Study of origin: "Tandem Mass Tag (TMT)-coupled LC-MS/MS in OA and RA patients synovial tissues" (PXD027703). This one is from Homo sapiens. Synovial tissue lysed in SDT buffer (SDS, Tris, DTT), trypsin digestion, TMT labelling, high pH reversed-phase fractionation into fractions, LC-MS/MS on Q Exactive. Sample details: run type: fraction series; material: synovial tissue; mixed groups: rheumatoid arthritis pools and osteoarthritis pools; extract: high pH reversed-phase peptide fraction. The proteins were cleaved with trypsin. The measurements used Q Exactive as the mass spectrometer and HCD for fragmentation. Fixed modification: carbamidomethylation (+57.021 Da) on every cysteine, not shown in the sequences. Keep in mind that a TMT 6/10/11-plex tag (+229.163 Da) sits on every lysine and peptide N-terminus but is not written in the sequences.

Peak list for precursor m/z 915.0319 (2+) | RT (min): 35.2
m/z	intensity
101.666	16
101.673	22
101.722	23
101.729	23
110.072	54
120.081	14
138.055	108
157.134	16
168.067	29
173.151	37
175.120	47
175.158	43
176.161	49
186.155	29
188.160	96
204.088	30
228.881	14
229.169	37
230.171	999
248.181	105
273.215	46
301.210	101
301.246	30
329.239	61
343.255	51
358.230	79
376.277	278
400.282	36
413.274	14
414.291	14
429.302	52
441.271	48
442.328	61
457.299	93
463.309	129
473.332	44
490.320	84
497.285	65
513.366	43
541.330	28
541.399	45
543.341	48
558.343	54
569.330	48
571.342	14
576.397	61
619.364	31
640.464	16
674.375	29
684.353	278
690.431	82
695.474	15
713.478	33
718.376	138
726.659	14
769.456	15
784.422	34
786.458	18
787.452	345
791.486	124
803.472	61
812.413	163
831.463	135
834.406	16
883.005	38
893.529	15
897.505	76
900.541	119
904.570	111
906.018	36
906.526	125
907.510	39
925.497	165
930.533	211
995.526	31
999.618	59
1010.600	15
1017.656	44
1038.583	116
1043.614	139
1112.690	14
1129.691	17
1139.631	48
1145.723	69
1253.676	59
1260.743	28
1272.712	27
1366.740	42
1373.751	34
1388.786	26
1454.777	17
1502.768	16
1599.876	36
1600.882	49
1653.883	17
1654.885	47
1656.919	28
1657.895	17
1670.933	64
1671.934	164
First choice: PNQDQILTNLSK (high, 99%)
Modifications: only the fixed ones
Matched intensity: 44%
Bonds covered: 10 of 11
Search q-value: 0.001
Interpreted peaks:
230.171 intact tag
376.277 y1
413.274 a2
441.271 b2
463.309 y2
541.330 a3
569.330 b3
576.397 y3
684.353 b4
690.431 y4
784.422 a5
791.486 y5
812.413 b5
897.505 a6
904.570 y6
906.526 precursor-NH3++
925.497 b6
1017.656 y7
1038.583 b7
1139.631 b8
1145.723 y8
1253.676 b9
1260.743 y9